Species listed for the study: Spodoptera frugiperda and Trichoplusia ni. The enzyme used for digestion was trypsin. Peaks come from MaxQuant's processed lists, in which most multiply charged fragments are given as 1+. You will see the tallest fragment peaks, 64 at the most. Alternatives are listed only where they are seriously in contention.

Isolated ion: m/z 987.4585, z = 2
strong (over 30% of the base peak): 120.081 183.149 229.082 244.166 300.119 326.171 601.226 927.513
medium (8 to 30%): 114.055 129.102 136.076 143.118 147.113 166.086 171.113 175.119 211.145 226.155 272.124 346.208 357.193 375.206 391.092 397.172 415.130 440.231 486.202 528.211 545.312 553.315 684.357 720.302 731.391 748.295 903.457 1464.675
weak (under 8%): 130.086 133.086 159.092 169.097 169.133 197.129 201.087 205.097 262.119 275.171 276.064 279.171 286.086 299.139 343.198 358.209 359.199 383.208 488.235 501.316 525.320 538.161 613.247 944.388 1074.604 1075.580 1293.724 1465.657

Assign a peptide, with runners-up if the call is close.
(+42.01)-ADAPIDC(+57.02)DFPVWGLMPK (prob. 99%)

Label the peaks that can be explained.
y2+ = 244.166, b3+ = 300.119, int. PI-CO = 183.149, Imm-F = 120.081, int. PID = 326.171, b2+ = 229.082, y8+ = 927.513, int. PIDC(+57.02)D = 601.226, y6+ = 731.391, y3+ = 375.206, y1+ = 147.113, y5+ = 545.312, y1-H2O+ = 129.102, a3+ = 272.124, int. PVWGL = 553.315, b4+ = 397.172, int. PI = 211.145, int. GL-CO = 143.118, y2-H2O+ = 226.155, b1+ = 114.055, int. PVWG = 440.231, int. PVWGLM = 684.357, int. PIDC(+57.02)DF = 748.295, int. PIDC(+57.02) = 486.202, int. DC(+57.02)D = 391.092, y3-H2O+ = 357.193, y12+ = 1464.675, int. GL = 171.113, y1-NH3+ = 130.086, int. WGLM = 488.235, int. PV-CO = 169.133, int. PV = 197.129, int. DC(+57.02)DF = 538.161, int. AP = 169.097, int. DC(+57.02) = 276.064, Imm-W = 159.092, int. PVW = 383.208, a2+ = 201.087

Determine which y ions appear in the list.
y1, y2, y3, y5, y6, y8 and y12.